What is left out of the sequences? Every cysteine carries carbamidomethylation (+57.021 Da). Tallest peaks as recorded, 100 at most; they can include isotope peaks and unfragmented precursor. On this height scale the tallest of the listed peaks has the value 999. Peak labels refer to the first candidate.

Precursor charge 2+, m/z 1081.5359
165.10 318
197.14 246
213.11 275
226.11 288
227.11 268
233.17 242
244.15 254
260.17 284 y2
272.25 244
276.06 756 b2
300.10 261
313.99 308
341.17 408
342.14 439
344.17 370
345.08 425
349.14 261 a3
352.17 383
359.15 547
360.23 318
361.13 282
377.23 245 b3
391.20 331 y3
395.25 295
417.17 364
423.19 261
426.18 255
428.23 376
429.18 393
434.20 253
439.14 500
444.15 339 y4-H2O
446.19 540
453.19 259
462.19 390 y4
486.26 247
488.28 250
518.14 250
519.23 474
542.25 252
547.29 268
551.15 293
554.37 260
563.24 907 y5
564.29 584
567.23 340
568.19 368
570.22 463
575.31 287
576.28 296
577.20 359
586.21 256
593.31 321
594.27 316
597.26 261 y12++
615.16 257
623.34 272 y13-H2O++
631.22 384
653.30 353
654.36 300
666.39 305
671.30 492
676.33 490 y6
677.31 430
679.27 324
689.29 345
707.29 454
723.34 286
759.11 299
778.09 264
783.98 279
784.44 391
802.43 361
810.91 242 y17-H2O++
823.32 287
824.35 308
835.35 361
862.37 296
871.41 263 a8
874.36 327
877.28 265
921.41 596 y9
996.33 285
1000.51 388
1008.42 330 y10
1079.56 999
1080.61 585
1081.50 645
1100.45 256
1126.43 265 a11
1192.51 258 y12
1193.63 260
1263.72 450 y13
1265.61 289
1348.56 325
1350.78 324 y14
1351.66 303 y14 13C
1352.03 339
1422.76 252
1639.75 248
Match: FQTFGCASAIASSSALTAMLK
How sure: near certain, 99%
Alternatives: nothing close
Mods: only the fixed ones
Chemical formula: C94H152N24O30S2
Theoretical neutral mass: 2161.0548 Da
Mass error: +1.1 ppm
Share of listed intensity explained: 22%
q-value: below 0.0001
Neutral mass: 2161.057 Da
Stretches of unproven order: F1-Q2, F4-A7, I10-A11, S13-A15, L20-K21

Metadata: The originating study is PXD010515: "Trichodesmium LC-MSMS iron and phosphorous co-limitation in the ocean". The sample originates from Trichodesmium erythraeum IMS101. Conditions of this sample: strain: IMS101. Protease: trypsin. MS used: Orbitrap Fusion. Low-resolution MS/MS; allow 0.5 m/z on fragment masses.